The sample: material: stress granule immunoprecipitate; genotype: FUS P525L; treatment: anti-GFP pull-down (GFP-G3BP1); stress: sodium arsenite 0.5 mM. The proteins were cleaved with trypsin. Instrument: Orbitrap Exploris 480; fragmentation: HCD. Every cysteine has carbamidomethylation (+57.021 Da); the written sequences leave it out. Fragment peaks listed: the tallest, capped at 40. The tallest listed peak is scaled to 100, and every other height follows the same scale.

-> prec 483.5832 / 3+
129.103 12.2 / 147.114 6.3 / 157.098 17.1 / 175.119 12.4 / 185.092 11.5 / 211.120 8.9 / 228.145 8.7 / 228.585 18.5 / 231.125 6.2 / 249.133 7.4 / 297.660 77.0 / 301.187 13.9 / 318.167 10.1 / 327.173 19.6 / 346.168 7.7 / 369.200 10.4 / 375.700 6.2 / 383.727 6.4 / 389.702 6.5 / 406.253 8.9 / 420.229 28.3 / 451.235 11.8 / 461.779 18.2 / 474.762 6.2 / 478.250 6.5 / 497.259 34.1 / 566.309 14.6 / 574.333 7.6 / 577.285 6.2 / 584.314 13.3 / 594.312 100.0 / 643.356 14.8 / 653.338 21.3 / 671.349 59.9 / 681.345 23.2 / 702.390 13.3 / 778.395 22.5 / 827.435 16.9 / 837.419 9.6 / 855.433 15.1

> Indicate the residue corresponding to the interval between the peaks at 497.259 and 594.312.
gap=97.053; residue=proline (P); residue mass=97.053

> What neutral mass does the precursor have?
1447.728 Da [(m/z − 1.00728) × 3].

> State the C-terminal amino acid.
Arginine, R.

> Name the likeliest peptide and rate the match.
- ARPASTSPSPGAHGR (99%)

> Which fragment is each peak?
y1 +R = 175.119 | y3 +HG = 369.200 | y5 +GA = 497.259 | y5 2+ = 249.133 | y6 +P = 594.312 | y6 2+ = 297.660 | y7 +S = 681.345 | y8 +P = 778.395 | y8 2+ = 389.702 | b2 +AR = 228.145 | b6 = 584.314 | b7 +S = 671.349 | b9 +PS = 855.433 | y6-NH3 = 577.285 | b2-NH3 = 211.120 | b6-H2O = 566.309 | b7-H2O = 653.338 | b7-H2O 2+ = 327.173 | b8-H2O 2+ = 375.700 | b9-H2O = 837.419 | a7 = 643.356 | a9 = 827.435 | SP-CO internal = 157.098 | SP internal = 185.092

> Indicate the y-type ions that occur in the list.
y1, y3, y5, y6, y7 and y8.